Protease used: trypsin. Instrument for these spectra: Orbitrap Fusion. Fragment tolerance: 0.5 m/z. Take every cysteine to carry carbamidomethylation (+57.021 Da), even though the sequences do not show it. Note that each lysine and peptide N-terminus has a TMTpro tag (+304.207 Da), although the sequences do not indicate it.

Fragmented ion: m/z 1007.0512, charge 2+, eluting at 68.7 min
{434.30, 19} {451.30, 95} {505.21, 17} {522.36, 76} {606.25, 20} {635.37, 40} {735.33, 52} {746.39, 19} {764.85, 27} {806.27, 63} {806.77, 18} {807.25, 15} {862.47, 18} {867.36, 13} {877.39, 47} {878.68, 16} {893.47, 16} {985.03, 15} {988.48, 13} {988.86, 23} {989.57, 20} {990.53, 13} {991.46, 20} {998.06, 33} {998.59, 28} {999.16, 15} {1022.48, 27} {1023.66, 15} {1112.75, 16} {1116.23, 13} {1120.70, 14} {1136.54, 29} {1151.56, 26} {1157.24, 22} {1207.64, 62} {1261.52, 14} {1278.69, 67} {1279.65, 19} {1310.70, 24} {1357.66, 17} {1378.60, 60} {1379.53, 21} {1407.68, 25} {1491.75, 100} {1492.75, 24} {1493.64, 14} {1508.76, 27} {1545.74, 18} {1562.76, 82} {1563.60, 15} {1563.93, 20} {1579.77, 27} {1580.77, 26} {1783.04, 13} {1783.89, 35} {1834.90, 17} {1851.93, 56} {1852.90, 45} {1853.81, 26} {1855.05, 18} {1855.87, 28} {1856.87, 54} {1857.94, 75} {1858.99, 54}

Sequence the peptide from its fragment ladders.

Precursor (2+) at m/z 1007.0512: neutral mass 2012.088 Da.

y series read C-terminus first; origin at water plus a proton (19.018):
y1 451.30: +432.28 = K(+304.21)
y2 522.36: +71.06 = A
y3 635.37: +113.01 = L/I
y5 862.47: +227.10 = perhaps A + R, or L/I + N, or Q + V (order unknown)
y6 1022.48: +160.01 = C(+57.02)
y7 1136.54: +114.06 = N
y8 1207.64: +71.10 = A
y9 1278.69: +71.05 = A
y10 1407.68: +128.99 = E
y11 1508.76: +101.08 = T
y12 1579.77: +71.01 = A
Last y -> MH+ (whole peptide): 433.33 = E with the terminal +304.21

b series read N-terminus first; origin at a proton (1.007):
b2 505.21: +504.20 = perhaps A + E, or L/I + S, or T + V, after taking off the terminal +304.21 (order unknown)
b3 606.25: +101.04 = T
b4 735.33: +129.08 = E
b5 806.27: +70.94 = A
b6 877.39: +71.12 = A
b7 991.46: +114.07 = N
b8 1151.56: +160.10 = C(+57.02)
b10 1378.60: +227.04 = perhaps A + R, or L/I + N, or Q + V (order unknown)
b11 1491.75: +113.15 = L/I
b12 1562.76: +71.01 = A
Step from the last b ion to MH+ less water: 432.32 = K(+304.21)

Together the steps give EATEAANC{227.04}LAK, with each open stretch written as its mass. Each L may be isoleucine.

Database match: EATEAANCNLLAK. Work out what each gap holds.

227.04 Da is NL, whose residues add up to 227.127.
Peptide mass: 2012.086 Da (calculated).

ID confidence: 0.99
Peaks accounted for:
- 1491.75: b11
- 451.30: y1
- 1562.76: b12
- 522.36: y2
- 1278.69: y9
- 806.27: b5
- 1207.64: y8
- 1378.60: b10
- 735.33: b4
- 877.39: b6
- 635.37: y3
- 998.06: p-18^2
- 1136.54: y7
- 1508.76: y11
- 1022.48: y6
- 1579.77: y12
- 1151.56: b8
- 1580.77: y12 isotope
- 1407.68: y10
- 1492.75: b11 isotope
- 1379.53: b10 isotope
- 991.46: b7
- 606.25: b3
- 434.30: b1 or y1-17
- 1279.65: y9 isotope
- 862.47: y5
- 1545.74: b12-17
- 505.21: b2
- 1023.66: y6 isotope
- 1563.60: b12 isotope